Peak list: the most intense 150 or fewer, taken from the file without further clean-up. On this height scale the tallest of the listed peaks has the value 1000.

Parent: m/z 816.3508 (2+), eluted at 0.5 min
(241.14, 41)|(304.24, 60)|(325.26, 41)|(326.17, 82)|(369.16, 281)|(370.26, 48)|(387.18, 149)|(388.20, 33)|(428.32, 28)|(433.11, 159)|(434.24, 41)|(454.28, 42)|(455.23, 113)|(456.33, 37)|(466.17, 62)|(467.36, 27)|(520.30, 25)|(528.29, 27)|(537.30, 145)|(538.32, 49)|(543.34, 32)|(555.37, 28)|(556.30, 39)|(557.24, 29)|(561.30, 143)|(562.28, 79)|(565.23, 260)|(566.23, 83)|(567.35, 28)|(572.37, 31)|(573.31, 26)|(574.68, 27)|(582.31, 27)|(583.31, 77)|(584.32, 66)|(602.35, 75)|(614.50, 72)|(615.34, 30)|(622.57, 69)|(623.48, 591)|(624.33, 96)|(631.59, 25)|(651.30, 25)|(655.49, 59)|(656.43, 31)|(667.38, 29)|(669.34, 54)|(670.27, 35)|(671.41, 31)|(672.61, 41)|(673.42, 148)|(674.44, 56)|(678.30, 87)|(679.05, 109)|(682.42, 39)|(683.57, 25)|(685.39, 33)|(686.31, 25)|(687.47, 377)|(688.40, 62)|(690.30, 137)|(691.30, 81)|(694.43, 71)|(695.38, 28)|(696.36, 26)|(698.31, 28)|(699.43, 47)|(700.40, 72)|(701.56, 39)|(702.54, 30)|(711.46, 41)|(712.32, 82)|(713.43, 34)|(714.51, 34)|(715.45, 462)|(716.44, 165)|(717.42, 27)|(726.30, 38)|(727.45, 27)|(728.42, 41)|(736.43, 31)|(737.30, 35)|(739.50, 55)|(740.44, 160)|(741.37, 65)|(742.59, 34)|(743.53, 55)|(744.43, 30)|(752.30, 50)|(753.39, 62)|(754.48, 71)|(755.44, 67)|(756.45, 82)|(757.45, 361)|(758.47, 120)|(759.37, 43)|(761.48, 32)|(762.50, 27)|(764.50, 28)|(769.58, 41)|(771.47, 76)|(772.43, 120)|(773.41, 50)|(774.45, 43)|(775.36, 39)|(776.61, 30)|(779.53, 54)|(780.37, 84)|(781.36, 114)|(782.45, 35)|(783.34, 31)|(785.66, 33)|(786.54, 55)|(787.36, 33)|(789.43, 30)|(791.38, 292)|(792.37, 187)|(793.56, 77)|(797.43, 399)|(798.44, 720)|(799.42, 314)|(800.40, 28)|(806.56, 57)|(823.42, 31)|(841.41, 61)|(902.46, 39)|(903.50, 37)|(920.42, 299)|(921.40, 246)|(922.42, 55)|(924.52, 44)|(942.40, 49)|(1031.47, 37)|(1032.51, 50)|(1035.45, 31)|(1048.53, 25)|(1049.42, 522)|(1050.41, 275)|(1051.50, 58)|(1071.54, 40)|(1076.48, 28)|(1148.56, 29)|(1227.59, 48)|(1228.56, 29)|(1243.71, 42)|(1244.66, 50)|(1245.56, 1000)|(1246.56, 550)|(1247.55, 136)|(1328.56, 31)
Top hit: EEQPVQ(+0.98)ETEQEER
Estimated confidence: 0.99
Modified residues: deamidation on Q6
Elemental formula: C65H102N18O31
Calculated monoisotopic mass: 1630.6958 Da
Share of listed intensity explained: 43%
Bonds covered: 10 of 12
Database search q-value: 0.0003
Matched peaks: 1245.56 = y10, 623.48 = y10^2+, 1246.56 = y10 M+1, 1049.42 = y8, 687.47 = y11^2+, 920.42 = y7, 791.38 = y6, 369.16 = b3-H2O, 1050.41 = y8 M+1, 565.23 = b5-H2O, 792.37 = y6 M+1, 433.11 = y3, 387.18 = b3, 561.30 = y4, 690.30 = y5, 678.30 = y11-H2O^2+, 712.32 = b6, 691.30 = y5 M+1, 583.31 = b5, 466.17 = b4-H2O, 841.41 = b7, 304.24 = y2, 942.40 = b8, 1227.59 = y10-H2O, 241.14 = b2-H2O, 434.24 = y3 M+1, 1071.54 = b9, 1031.47 = y8-H2O, 713.43 = b6 M+1, 388.20 = b3 M+1, 1328.56 = b11, 823.42 = b7-H2O, 1148.56 = y9, 555.37 = a5

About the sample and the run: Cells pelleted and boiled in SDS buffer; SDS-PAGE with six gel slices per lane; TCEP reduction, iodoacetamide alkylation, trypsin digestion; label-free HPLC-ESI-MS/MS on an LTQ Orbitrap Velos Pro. The protein sample was treated with trypsin for digestion. The instrument was LTQ Orbitrap Velos. Fragments were measured at unit resolution, so match them within 0.5 m/z.